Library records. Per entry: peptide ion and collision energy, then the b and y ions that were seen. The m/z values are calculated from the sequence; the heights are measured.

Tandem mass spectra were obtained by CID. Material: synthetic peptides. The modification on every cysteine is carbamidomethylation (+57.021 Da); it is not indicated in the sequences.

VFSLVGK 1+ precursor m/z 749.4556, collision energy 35
247.14 16 b2
303.20 72 y3
334.18 33 b3
416.29 29 y4
447.26 100 b4
503.32 73 y5
546.33 66 b5
603.35 32 b6
650.39 20 y6

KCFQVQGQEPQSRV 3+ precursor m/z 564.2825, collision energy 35
218.60 4 b3^2
274.19 3 y2
282.63 2 b4^2
289.13 2 b2
293.67 39 y5^2
332.17 7 b5^2
358.19 3 y6^2
361.22 8 y3
396.20 13 b6^2
422.22 5 y7^2
424.71 7 b7^2
436.20 4 b3
450.73 12 y8^2
489.28 26 y4
514.76 13 y9^2
553.26 100 b9^2
586.33 96 y5
601.78 1 b10^2
628.32 3 y11^2
663.33 23 b5
665.81 7 b11^2
701.86 5 y12^2
709.33 6 b12^2
715.37 24 y6
781.87 2 y13^2
787.38 20 b13^2
791.39 17 b6
843.43 4 y7
848.41 6 b7
900.45 16 y8
976.47 4 b8
1028.51 1 y9
1105.51 12 b9

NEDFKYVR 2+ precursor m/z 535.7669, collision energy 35
175.12 11 y1
244.09 32 b2
274.19 15 y2
283.18 2 y4^2
356.71 31 y5^2
359.12 31 b3
414.22 68 y6^2
437.25 88 y3
478.75 35 y7^2
506.19 15 b4
565.35 42 y4
634.28 4 b5
712.41 76 y5
797.35 8 b6
827.44 100 y6
896.41 14 b7
956.48 2 y7

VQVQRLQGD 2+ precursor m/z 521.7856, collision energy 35
191.07 5 y2
228.13 44 b2
306.18 2 b5^2
319.12 20 y3
327.20 16 b3
362.73 20 b6^2
408.22 4 y7^2
426.76 67 b7^2
432.21 9 y4
455.26 30 b4
472.25 11 y8^2
588.31 28 y5
611.36 18 b5
716.37 34 y6
724.45 34 b6
815.44 100 y7
852.51 14 b7
943.50 1 y8

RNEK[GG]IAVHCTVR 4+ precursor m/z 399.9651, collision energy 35
175.12 1 y1
268.14 4 y4^2
271.15 9 b2
274.19 1 y2
319.18 3 y8^3
321.67 21 b4^2
336.67 19 y5^2
354.86 3 b8^3
375.24 3 y3
378.21 15 b5^2
386.20 97 y6^2
413.73 4 b6^2
421.72 84 y7^2
442.90 5 y10^3
463.26 1 b7^2
474.91 3 b11^3
478.26 100 y8^2
480.92 2 y11^3
531.79 2 b8^2
535.27 8 y4
599.33 3 y9^2
642.33 3 b4
672.32 3 y5

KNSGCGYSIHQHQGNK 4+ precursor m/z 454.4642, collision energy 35
223.62 1 y4^2
243.15 1 b2
274.12 3 b5^2
318.18 3 y3
321.17 1 y8^3
350.18 8 y9^3
356.18 1 y6^2
368.83 1 b10^3
384.16 2 b7^2
387.20 5 b4
404.54 19 y10^3
423.54 11 y11^3
424.71 16 y7^2
427.68 9 b8^2
446.24 10 y4
476.89 5 y12^3
481.25 15 y8^2
495.89 1 y13^3
499.89 4 b13^3
518.90 1 b14^3
524.77 100 y9^2
547.23 4 b5
552.75 3 b10^2
556.91 15 b15^3
562.92 19 y15^3
583.29 1 y5
604.25 18 b6
606.30 20 y10^2
616.78 2 b11^2
634.81 50 y11^2
685.31 3 b12^2
711.35 2 y6
714.83 4 y12^2
743.34 5 y13^2
767.31 3 b7
786.85 2 y14^2

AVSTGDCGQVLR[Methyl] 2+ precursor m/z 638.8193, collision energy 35
189.13 5 y1
258.14 3 b3
302.22 9 y2
359.19 2 b4
373.70 1 y6^2
401.29 10 y3
416.21 3 b5
431.22 2 y7^2
459.73 5 y8^2
510.25 24 y9^2
529.35 6 y4
531.24 7 b6
553.77 100 y10^2
586.37 13 y5
603.30 6 y11^2
691.27 2 b7
746.40 16 y6
748.29 1 b8
861.42 13 y7
876.35 5 b9
918.45 30 y8
975.42 6 b10
1019.49 11 y9
1088.50 10 b11
1106.53 15 y10